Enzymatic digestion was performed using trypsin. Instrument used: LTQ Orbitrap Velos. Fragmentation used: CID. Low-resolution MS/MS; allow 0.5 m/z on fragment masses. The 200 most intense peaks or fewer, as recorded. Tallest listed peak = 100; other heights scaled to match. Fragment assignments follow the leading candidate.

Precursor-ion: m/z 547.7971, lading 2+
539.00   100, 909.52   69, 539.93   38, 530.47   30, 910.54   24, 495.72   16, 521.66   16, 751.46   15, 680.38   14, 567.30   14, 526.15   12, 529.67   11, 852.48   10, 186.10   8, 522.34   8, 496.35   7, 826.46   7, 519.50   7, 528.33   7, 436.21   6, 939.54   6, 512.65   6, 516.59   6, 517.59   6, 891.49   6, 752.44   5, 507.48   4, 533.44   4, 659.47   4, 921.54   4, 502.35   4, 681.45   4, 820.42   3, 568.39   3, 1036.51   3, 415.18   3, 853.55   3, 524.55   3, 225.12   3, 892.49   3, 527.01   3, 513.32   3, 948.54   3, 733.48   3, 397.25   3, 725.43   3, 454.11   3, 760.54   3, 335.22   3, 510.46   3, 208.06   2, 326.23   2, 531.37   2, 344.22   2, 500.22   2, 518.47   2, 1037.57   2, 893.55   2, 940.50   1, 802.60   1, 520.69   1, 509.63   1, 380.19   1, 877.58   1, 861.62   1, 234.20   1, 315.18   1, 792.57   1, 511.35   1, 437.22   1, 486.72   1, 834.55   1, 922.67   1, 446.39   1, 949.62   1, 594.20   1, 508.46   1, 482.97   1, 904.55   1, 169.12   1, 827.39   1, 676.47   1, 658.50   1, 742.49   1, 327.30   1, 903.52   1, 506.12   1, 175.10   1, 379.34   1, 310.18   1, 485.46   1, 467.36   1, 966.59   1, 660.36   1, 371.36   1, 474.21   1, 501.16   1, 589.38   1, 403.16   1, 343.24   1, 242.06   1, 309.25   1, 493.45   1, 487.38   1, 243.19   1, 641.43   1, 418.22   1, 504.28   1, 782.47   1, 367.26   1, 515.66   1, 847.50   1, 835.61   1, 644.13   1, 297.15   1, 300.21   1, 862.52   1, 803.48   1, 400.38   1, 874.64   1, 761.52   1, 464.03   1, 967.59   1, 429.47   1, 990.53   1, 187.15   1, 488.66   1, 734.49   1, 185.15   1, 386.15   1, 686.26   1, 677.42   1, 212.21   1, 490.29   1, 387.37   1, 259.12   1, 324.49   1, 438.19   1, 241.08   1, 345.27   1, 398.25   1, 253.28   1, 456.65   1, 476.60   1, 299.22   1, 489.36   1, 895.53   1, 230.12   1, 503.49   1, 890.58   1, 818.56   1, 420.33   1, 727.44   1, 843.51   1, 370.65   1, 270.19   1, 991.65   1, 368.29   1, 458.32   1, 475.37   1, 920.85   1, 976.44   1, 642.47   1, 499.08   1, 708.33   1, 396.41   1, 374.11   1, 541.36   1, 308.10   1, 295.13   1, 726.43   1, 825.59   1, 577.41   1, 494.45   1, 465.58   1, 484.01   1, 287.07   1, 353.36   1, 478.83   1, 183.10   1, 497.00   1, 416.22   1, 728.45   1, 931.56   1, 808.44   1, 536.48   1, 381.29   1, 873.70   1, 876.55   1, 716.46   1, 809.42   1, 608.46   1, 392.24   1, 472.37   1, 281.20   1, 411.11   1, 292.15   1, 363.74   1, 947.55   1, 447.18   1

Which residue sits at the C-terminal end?
The residue is lysine (K).

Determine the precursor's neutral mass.
Taking the proton mass 1.00728 off the m/z and then multiplying by 2 gives 1093.580 Da.

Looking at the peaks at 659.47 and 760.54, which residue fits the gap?
Subtraction gives 101.07, which matches the residue mass of threonine (T) (101.05).

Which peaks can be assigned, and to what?
mz,ion
186.10,b2+
225.12,b3-H2O+
326.23,b4-H2O+
335.22,y3+
344.22,b4+
397.25,b5-H2O+
398.25,b5-H2O+ 13C
415.18,b5+
416.22,b5+ 13C
436.21,y4+
437.22,y4+ 13C
519.50,y10++
528.33,b6+
539.00,p-H2O++
567.30,y5+
568.39,y5+ 13C
659.47,b7+
660.36,b7+ 13C
680.38,y6+
681.45,y6+ 13C
733.48,y7-H2O+
734.49,y7-H2O+ 13C
751.46,y7+
752.44,y7+ 13C
760.54,b8+
761.52,b8+ 13C
852.48,y8+
853.55,y8+ 13C
891.49,y9-H2O+
909.52,y9+
910.54,y9+ 13C
948.54,b10+
949.62,b10+ 13C

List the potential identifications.
GKGTAIMTTSK
Certainty: very strong

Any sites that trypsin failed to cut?
1: after K2.

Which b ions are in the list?
b2, b4, b5, b6, b7, b8 and b10.

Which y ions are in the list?
y3, y4, y5, y6, y7, y8, y9 and y10.